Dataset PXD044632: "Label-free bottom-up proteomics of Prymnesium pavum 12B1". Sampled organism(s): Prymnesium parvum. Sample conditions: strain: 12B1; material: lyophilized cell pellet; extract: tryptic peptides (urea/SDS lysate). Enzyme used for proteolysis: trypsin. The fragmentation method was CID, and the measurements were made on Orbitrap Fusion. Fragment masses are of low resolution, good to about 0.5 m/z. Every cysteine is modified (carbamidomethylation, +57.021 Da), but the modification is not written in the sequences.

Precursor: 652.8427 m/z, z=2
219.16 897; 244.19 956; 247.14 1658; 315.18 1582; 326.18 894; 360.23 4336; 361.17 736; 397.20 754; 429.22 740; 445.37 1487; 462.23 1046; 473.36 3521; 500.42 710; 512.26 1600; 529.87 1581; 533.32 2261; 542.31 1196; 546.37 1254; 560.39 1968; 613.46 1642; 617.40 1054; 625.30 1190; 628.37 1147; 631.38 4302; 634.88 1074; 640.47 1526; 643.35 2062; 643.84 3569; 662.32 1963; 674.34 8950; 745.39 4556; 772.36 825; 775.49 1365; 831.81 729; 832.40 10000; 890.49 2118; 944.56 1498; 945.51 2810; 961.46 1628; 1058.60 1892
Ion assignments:
- 462.23: y4
- 674.34: y6 +PD
- 745.39: y7 +A
- 832.40: y8 +S
- 945.51: y9 +I
- 1058.60: y10 +L
- 529.87: y10(2+)
- 247.14: b2 +VF
- 360.23: b3 +L
- 473.36: b4 +I
- 560.39: b5 +S
- 631.38: b6 +A
- 244.19: y2-H2O
- 315.18: y3-H2O
- 542.31: b5-H2O
- 613.46: b6-H2O
- 219.16: a2
- 445.37: a4
- 944.56: a9
- 643.84: precursor-H2O(2+)
- 361.17: b3 M+1
Match: VFLISAPDEASR, probability 0.99
Modifications: none; Elemental formula: C58H93N15O19; Calculated mass: 1303.6772 Da; Error: -4.9 ppm; Share of listed intensity explained: 71%; Bonds covered: 6 of 11; Protein's organism: Prymnesium parvum; Residues whose order the peaks leave open: V1-F2, P7-D8, E9-R12